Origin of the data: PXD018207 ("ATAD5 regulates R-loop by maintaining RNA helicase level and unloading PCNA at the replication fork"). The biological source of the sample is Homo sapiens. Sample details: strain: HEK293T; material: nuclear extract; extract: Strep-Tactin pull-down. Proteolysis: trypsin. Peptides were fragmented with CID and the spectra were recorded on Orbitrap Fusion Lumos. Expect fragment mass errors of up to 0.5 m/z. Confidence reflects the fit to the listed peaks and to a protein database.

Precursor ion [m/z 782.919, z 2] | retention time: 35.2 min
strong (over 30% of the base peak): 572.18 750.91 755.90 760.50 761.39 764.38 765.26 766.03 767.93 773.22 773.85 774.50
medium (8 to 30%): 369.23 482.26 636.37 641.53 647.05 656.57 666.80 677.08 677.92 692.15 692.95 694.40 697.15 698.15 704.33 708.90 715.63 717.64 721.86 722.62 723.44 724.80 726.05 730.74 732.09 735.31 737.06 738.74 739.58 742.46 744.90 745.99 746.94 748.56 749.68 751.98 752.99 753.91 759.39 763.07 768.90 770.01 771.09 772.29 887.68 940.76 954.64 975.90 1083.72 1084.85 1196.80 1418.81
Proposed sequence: unknown